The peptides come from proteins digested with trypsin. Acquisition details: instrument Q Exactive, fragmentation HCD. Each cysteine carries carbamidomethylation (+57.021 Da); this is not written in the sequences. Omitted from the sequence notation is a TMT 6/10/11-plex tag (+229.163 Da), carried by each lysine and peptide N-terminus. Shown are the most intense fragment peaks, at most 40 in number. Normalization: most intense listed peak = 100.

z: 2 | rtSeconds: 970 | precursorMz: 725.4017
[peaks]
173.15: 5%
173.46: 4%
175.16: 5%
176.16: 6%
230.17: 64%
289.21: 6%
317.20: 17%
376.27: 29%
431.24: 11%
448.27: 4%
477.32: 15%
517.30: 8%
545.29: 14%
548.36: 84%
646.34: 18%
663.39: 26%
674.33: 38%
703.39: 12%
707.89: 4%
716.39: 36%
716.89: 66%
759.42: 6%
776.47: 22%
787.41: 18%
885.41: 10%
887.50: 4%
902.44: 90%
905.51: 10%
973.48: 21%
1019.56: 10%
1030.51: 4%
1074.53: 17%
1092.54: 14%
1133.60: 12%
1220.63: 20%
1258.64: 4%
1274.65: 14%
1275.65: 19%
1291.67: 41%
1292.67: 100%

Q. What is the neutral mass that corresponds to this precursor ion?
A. 1448.789 Da, where the mass equals 2 times (m/z − 1.00728).

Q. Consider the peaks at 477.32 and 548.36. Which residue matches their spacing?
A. Observed 71.04, residue mass 71.04, matched to alanine (A).

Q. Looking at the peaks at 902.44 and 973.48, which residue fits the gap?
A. The step is 71.04; alanine (A) has residue mass 71.04 and matches it.

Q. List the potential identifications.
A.
1) SNNELDATK: 99%

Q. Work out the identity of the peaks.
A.
230.17 → whole tag
289.21 → a1
317.20 → b1
376.27 → y1
431.24 → b2
477.32 → y2
517.30 → a3
545.29 → b3
548.36 → y3
646.34 → a4
663.39 → y4
674.33 → b4
716.39 → precursor-18(2+)
716.89 → precursor-17(2+)
759.42 → a5
776.47 → y5
787.41 → b5
885.41 → b6-17
887.50 → y6-18
902.44 → b6
905.51 → y6
973.48 → b7
1019.56 → y7
1074.53 → b8
1133.60 → y8

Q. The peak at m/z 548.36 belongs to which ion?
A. The ion y3 accounts for m/z 548.36: the last 3 residues (ATK), charge 1+.

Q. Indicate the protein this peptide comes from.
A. Bifunctional dTDP-4-dehydrorhamnose 3,5-epimerase/dTDP-4-dehydrorhamnose reductase (NRS/ER, Q9LQ04), residues 263 to 271; number of other genes with the same peptide: 2.